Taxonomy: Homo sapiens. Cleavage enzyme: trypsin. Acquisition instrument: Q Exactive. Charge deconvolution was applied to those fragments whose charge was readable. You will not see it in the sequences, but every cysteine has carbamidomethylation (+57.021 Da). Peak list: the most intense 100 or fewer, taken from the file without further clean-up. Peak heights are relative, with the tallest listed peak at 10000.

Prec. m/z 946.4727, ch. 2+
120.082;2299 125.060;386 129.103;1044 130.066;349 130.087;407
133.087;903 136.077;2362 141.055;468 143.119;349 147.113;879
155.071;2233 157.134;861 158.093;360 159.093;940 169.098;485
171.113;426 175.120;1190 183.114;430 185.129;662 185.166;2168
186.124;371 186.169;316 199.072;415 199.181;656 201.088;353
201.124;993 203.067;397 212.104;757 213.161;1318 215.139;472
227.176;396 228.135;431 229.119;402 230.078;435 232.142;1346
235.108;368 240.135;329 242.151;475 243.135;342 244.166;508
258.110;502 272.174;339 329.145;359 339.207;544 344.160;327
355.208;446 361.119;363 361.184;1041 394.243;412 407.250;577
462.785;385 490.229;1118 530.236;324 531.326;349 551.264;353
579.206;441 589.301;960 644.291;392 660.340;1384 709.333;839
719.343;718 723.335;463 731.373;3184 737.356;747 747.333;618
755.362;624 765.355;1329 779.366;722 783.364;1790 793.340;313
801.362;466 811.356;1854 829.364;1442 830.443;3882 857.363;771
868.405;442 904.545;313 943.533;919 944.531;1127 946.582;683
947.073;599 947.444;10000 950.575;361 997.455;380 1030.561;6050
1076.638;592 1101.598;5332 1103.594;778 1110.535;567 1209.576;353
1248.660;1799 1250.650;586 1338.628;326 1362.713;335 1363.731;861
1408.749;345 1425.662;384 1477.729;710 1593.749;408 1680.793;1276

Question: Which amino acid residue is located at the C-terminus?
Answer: Arginine, written R.

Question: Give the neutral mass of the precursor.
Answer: (m/z − 1.00728) × 2 = 1890.931 Da.

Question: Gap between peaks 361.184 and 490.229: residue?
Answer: A gap of 129.045 fits glutamate (E), residue mass 129.043.

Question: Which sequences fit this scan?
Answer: VLSDDNFASIVAAVEEGR - very strong, 99%

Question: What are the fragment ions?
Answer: 120.082 imm(F), 143.119 internal-VA-CO, 158.093 y1-NH3, 171.113 internal-VA, 175.120 y1, 183.114 internal-LS-H2O, 185.166 a2, 186.169 a2 13C, 201.124 internal-LS, 203.067 internal-SD, 213.161 b2, 229.119 internal-VE, 230.078 internal-DN, 232.142 y2, 242.151 internal-VAA, 344.160 y3-NH3, 361.184 y3, 490.229 y4, 589.301 y5, 644.291 b6, 660.340 y6, 731.373 y7, 830.443 y8, 943.533 y9, 1030.561 y10, 1101.598 y11, 1248.660 y12, 1362.713 y13, 1477.729 y14

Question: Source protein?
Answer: Sarcoplasmic/endoplasmic reticulum calcium ATPase 3 (ATP2A3, Q93084), residues 734 to 751.